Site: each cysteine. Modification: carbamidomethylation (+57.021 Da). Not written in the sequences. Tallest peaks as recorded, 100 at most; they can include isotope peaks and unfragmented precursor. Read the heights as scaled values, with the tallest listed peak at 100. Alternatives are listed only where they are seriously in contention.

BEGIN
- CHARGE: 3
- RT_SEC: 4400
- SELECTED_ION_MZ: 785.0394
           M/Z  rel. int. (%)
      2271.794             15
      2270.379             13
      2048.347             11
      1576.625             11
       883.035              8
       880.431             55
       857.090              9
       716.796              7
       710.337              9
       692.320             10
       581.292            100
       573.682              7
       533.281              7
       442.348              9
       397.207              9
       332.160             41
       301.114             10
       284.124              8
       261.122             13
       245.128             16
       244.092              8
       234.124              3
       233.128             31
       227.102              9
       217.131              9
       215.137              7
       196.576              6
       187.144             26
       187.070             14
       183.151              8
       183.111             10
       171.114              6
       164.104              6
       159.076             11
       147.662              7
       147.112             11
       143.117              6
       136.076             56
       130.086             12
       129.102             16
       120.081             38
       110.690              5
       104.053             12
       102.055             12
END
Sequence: GENFSYMPYAVTLGIEPSSYK
Confidence: probable, 90%
Modifications: none | Monoisotopic mass: 2352.0984 Da | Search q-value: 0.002 | From protein: ABC3 transporter permease C-terminal domain-containing protein (HMPREF9195_02080, A0AA87NKJ6) | Protein positions: 136-156 | Precursor neutral mass: 2352.096 Da | Order taken from the database: G1-E2, F4-L13, G14-I15, P17-S18, S19-Y20
Fragment ions:
ion	m/z
Imm-E	102.055
Imm-M	104.053
Imm-F	120.081
y1-H2O	129.102
y1-NH3	130.086
Imm-Y	136.076
AV-CO internal	143.117
y1	147.112
a2	159.076
AV internal	171.114
b2	187.070
TL-CO internal	187.144
TL internal	215.137
EP internal	227.102
PY-CO internal	233.128
EN internal	244.092
PY internal	261.122
b3	301.114
PYA internal	332.160
y3	397.207
y5	581.292
y6-H2O	692.320
y6	710.337
y8	880.431

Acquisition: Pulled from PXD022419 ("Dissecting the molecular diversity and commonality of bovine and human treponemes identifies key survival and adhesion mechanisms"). Experimental condition: material: cell pellet. The protein sample was treated with trypsin for digestion. The data come from Q Exactive.